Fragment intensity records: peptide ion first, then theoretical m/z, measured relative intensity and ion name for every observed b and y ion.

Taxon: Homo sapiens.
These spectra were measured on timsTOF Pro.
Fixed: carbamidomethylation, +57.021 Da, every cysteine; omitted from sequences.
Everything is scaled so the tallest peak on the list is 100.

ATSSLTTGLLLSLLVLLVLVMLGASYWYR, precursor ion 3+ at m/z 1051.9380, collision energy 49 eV
    524.262;37 "y3"
    687.325;100 "y4"
    774.357;58 "y5"
    845.394;16 "y6"
    902.416;50 "y7"
    945.525;73 "b10"
    1358.693;19 "y11"

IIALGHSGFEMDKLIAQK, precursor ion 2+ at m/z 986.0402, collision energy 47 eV
    227.175;100 "b2"
    275.171;46 "y2"
    298.213;57 "b3"
    346.208;36 "y3"
    411.297;39 "b4"
    459.293;70 "y4"
    468.318;36 "b5"
    572.377;34 "y5"
    605.377;80 "b6"
    692.409;66 "b7"
    700.472;31 "y6"
    749.430;69 "b8"
    815.499;83 "y7"
    896.499;47 "b9"
    946.539;67 "y8"
    1025.542;34 "b10"
    1075.582;67 "y9"
    1156.582;14 "b11"
    1222.650;16 "y10"
    1271.609;63 "b12"
    1279.672;14 "y11"
    1399.704;14 "b13"
    1512.788;17 "b14"
    1560.784;16 "y14"

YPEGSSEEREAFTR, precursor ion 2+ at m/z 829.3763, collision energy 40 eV
    423.235;49 "y3"
    494.272;11 "y4"
    623.315;100 "y5"
    750.294;23 "b7"
    779.416;59 "y6"
    1037.501;66 "y8"
    1124.533;11 "y9"
    1382.586;25 "b12"

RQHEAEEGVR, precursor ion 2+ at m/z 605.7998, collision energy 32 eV
    274.187;70 "y2"
    331.209;100 "y3"
    460.251;50 "y4"
    551.268;63 "b4"
    589.294;36 "y5"
    660.331;51 "y6"
    751.348;62 "b6"
    789.374;27 "y7"
    880.391;14 "b7"
    926.433;86 "y8"
    937.412;13 "b8"
    1054.491;60 "y9"

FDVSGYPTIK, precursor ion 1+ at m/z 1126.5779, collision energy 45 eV
    361.245;20 "y3"
    362.171;56 "b3"
    458.297;100 "y4"
    621.361;37 "y5"
    669.288;35 "b6"
    678.382;45 "y6"
    765.414;49 "y7"
    766.341;34 "b7"
    864.483;34 "y8"
    867.388;45 "b8"
    980.472;75 "b9"